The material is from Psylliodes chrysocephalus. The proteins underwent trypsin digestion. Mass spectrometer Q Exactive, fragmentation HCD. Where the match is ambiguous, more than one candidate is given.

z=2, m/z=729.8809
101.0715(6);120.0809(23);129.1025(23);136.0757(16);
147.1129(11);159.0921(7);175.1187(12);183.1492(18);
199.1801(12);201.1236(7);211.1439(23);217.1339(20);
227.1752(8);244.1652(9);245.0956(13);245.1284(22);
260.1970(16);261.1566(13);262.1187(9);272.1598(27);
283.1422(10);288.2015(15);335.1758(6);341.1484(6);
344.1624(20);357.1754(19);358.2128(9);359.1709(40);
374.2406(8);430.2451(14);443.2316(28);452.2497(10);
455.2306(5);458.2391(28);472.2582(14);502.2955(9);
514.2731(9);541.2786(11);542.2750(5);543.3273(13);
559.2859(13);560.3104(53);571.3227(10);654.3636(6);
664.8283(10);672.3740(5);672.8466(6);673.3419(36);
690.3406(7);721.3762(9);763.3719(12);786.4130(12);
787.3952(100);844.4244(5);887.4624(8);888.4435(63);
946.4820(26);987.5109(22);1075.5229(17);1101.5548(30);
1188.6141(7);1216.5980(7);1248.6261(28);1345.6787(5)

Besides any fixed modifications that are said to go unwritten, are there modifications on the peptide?
Yes, the peptide has deamidation on Q11.

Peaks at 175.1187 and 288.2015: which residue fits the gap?
Gap: 113.0828 | Match: leucine or isoleucine (L/I) | Residue mass: 113.0841

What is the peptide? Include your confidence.
IPFNVTPGSEQ(deam)IR
Confidence: highly likely, 95%
Next best: none

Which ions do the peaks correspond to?
120.0809: imm(F) | 175.1187: y1 | 183.1492: a2 | 201.1236: internal VT | 211.1439: b2 | 217.1339: internal PF-CO | 245.1284: internal PF | 262.1187: internal FN | 288.2015: y2 | 358.2128: b3 | 359.1709: internal PFN | 455.2306: b4-NH3 | 458.2391: internal PFNV | 472.2582: b4 | 542.2750: y10-H2O(2+) | 543.3273: a5 | 559.2859: internal PFNVT | 571.3227: b5 | 654.3636: b6-H2O | 664.8283: y12-NH3(2+) | 672.3740: b6 | 673.3419: y12(2+) | 690.3406: y6 | 721.3762: precursor-NH3(2+) | 787.3952: y7 | 888.4435: y8 | 987.5109: y9 | 1101.5548: y10 | 1248.6261: y11 | 1345.6787: y12

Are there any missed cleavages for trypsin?
None present.

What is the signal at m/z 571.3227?
The signal at m/z 571.3227 corresponds to b5, namely the first 5 residues (IPFNV), charge 1+.

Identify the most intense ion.
m/z 787.3952: y7, the last 7 residues (PGSEQIR), charge 1+.